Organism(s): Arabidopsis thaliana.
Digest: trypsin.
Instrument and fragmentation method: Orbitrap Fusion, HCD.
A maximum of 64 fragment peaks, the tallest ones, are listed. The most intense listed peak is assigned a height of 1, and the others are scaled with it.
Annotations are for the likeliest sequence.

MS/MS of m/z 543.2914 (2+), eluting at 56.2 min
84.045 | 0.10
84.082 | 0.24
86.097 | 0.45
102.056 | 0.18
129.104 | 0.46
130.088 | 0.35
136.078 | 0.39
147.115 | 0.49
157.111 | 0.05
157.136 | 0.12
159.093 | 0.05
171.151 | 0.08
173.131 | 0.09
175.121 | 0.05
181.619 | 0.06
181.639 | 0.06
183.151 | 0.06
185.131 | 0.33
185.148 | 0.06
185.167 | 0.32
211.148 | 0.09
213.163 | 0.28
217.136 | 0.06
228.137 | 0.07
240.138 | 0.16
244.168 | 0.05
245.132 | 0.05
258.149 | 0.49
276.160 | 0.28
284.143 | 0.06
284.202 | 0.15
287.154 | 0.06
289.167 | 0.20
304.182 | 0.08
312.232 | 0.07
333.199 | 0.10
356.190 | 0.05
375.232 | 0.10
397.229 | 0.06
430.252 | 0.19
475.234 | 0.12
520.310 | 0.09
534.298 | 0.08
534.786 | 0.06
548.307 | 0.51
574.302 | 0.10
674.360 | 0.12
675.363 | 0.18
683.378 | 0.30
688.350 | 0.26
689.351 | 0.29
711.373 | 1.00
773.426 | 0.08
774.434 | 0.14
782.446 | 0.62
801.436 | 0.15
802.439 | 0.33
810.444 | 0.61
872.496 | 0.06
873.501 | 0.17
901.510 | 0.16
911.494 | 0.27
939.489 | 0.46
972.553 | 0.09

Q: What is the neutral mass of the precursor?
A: 1084.568 Da, calculated as (m/z − 1.00728) × 2.

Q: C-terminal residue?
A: It is lysine (K).

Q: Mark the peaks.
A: 84.045: immonium E-H2O, 84.082: immonium K-NH3, 102.056: immonium E, 129.104: y1-H2O+, 130.088: y1-NH3+, 136.078: immonium Y, 147.115: y1+, 258.149: y2-H2O+, 276.160: y2+, 287.154: b2-NH3+, 304.182: b2+, 356.190: b5++, 375.232: y3+, 520.310: a4+, 534.298: parent-H2O++, 534.786: parent-NH3++, 548.307: b4+, 683.378: a5+, 711.373: b5+, 782.446: a6+, 810.444: b6+, 911.494: a7+, 939.489: b7+

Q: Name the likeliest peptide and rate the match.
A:
* RFPFYVEK (confidence 98%)
Another precursor seems to contribute: LAVLNVADNR (2+), giving 175.121: y1+, 185.131: b2+, 284.202: b3+, 289.167: y2+, 475.234: y4+, 574.302: y5+, 688.350: y6+, 801.436: y7+